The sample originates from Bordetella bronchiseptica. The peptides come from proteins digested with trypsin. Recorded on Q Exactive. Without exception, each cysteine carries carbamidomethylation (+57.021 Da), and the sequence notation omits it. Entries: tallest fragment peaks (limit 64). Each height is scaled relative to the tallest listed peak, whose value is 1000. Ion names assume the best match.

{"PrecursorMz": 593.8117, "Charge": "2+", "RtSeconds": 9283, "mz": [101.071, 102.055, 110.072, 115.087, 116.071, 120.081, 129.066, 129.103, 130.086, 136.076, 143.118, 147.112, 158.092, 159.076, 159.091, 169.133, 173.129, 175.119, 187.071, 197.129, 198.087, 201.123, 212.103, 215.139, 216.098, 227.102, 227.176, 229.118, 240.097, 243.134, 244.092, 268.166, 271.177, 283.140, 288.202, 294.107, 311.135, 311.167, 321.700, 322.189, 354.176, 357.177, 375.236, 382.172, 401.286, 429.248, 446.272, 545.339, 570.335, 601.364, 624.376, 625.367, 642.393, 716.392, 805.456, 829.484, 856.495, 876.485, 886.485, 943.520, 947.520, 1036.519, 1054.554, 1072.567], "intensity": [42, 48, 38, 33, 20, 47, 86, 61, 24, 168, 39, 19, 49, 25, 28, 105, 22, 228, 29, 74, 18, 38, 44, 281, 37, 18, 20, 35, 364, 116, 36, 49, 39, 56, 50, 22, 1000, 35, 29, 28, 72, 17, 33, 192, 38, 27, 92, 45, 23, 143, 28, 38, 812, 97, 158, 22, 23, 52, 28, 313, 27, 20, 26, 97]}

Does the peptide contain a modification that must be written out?
Yes, it has cyclisation to pyroglutamate on the N-terminus.

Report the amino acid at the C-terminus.
That is arginine (R).

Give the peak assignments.
101.071: imm Q
136.076: imm Y
158.092: y1-NH3
159.076: int. AS
169.133: int. PV-CO
173.129: int. SL-CO
175.119: y1
197.129: int. PV
201.123: int. SL
212.103: a2
240.097: b2
268.166: int. PVA
271.177: y2-NH3
283.140: a3
288.202: y2
294.107: b3-NH3
311.135: b3
321.700: y6++
354.176: a4
375.236: y3
382.172: b4
429.248: y4-NH3
446.272: y4
545.339: y5
624.376: y6-H2O
625.367: y6-NH3
642.393: y6
805.456: y7
876.485: y8

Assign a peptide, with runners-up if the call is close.
(-17.03)-QQAAYPVASLR
Confidence in the match: 99%
Another precursor seems to contribute: IEGGLDAELLR, charge 2, m/z 593.33; its peaks: b2 243.134, b4 357.177, y3 401.286, y5 601.364, y6 716.392, y9 943.520, y10 1072.567